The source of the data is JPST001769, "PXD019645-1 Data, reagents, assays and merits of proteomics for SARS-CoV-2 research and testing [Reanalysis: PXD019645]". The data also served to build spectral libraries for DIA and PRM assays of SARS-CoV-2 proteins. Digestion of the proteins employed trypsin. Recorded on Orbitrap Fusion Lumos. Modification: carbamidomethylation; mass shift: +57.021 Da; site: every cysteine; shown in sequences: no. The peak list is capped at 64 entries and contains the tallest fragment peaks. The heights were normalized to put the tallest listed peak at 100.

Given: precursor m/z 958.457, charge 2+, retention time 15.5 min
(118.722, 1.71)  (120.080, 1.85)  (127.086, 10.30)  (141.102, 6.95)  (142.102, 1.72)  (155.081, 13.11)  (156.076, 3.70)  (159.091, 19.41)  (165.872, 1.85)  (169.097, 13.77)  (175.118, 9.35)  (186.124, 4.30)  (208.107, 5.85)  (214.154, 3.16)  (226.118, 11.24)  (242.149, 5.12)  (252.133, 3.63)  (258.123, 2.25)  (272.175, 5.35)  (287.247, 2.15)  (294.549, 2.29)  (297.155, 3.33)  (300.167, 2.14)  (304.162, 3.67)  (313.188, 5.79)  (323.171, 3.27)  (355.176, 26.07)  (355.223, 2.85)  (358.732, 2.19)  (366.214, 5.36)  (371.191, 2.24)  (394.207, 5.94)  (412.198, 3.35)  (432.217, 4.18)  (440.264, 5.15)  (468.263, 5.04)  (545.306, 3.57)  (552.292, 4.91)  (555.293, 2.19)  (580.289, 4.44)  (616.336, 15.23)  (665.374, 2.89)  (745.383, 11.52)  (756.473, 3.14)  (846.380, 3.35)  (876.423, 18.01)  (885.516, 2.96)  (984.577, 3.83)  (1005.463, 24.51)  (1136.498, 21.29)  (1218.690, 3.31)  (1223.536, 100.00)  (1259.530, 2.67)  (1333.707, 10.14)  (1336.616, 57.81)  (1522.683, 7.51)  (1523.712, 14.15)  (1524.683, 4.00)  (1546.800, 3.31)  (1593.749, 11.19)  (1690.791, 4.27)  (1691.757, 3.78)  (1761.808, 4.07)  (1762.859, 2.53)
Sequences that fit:
* GPAPAWLSMEMEALQER 99%
Mods: none
Chemical formula: C83H130N22O26S2
Cleavages seen: 15 of 16
Neutral mass: 1914.899 Da
Fragment matches: 127.086 is a2 | 141.102 is PA-28 internal | 155.081 is b2 | 159.091 is imm(W) | 169.097 is PA internal | 175.118 is y1 | 208.107 is b3-18 | 214.154 is LQ-28 internal | 226.118 is b3 | 242.149 is LQ internal | 258.123 is AW internal | 272.175 is WL-28 internal | 300.167 is WL internal | 304.162 is y2 | 313.188 is ALQ internal | 323.171 is b4 | 355.176 is PAW internal | 366.214 is a5 | 371.191 is LQE internal | 394.207 is b5 | 432.217 is y3 | 545.306 is y4 | 552.292 is a6 | 555.293 is PAWLS internal | 580.289 is b6 | 616.336 is y5 | 745.383 is y6 | 876.423 is y7 | 1005.463 is y8 | 1136.498 is y9 | 1223.536 is y10 | 1336.616 is y11 | 1522.683 is y12 | 1593.749 is y13 | 1690.791 is y14 | 1761.808 is y15